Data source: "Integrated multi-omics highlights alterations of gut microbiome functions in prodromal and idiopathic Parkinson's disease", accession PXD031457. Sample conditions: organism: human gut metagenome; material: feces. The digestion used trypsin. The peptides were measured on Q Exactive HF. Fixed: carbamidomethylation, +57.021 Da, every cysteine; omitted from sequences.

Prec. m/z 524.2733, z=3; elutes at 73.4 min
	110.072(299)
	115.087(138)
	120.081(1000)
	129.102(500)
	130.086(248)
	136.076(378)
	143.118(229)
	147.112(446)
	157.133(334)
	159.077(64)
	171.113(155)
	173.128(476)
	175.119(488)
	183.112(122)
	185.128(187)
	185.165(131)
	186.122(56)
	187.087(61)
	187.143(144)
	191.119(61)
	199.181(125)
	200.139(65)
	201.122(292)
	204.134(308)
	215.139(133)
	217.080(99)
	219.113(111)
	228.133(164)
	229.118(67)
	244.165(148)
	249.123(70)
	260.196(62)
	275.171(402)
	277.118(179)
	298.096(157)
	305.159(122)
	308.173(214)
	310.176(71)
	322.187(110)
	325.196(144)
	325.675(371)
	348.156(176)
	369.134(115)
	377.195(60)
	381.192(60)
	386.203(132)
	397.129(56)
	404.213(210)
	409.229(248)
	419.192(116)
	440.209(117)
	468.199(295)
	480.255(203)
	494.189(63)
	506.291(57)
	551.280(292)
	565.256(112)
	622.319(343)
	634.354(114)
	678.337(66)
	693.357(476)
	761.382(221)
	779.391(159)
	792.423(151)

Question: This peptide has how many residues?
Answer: The peptide is 15 residues long.

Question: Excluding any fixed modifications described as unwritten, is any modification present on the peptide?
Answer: Modifications to report: none.

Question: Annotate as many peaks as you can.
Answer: y1 147.112; y2 204.134; y3 275.171; y4 404.213; y5 551.280; y6 622.319; y7 693.357; y8 792.423; b2 171.113; b3 308.173; b4 468.199; b5 565.256; b6 678.337; b7 779.391; y1-H2O 129.102; y1-NH3 130.086; y2-H2O 186.122; y4-H2O 386.203; b7-H2O 761.382; b7-H2O++ 381.192; a2 143.118; a4 440.209; int(TV-CO) 173.128; int(TV-H2O) 183.112; int(IT-CO) 187.143; int(AF-CO) 191.119; int(TV) 201.122; int(IT) 215.139; int(AF) 219.113; int(FE-CO) 249.123; int(FE) 277.118; int(HC) 298.096; int(AFE) 348.156; int(AHC) 369.134; int(AAFE) 419.192; H immonium 110.072; F immonium 120.081

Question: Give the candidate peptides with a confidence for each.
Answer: VAHCPITVAAFEAGK (0.99)

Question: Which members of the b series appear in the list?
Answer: b2, b3, b4, b5, b6 and b7.

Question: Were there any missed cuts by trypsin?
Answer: Zero missed sites.

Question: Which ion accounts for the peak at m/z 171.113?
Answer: You are looking at b2 at m/z 171.113, which corresponds to the first 2 residues (VA), charge 1+.